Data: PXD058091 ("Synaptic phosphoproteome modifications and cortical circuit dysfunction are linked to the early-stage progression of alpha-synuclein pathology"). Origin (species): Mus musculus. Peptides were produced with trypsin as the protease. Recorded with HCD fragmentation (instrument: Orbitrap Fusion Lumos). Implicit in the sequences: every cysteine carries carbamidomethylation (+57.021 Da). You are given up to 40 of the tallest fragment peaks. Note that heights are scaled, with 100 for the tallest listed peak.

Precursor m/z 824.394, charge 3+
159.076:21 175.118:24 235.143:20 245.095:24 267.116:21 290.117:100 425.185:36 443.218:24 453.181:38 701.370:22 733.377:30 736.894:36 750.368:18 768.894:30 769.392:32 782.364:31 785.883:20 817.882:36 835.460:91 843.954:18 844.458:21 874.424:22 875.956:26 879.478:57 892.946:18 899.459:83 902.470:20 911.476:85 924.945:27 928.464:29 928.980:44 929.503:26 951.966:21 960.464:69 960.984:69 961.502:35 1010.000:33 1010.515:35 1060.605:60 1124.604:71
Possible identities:
#1 TGMYVATLAGSQS[+79.9663]PKPLM[+15.9949]VHMR: 0.85
#2 TGMYVATLAGS[+79.9663]QSPKPLM[+15.9949]VHMR: 0.10
Same sequence; the site is what is uncertain.
Modified residues: phosphorylation on S13 and oxidation on M18; Theoretical neutral mass: 2470.1572 Da; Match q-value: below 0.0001; Measured neutral mass: 2470.160 Da; Stretches of unproven order: T1-G2, G10-S13, P14-K15, P16-V19, H20-M21
Matched peaks, assuming the first: 159.076 b2, 175.118 y1, 290.117 b3, 425.185 a4, 443.218 y3, 453.181 b4, 733.377 y13-H3PO4++, 768.894 y14-H3PO4++, 769.392 y14-H3PO4++ 13C, 782.364 y13++, 785.883 y14-CH4SO++, 817.882 y14++, 835.460 y7-CH4SO, 874.424 y15++, 875.956 y16-H3PO4++, 892.946 y16-CH4SO++, 899.459 y7, 911.476 y17-H3PO4++, 924.945 y16++, 928.464 y17-CH4SO++, 960.464 y17++, 1010.000 y18++, 1060.605 y9-CH4SO, 1124.604 y9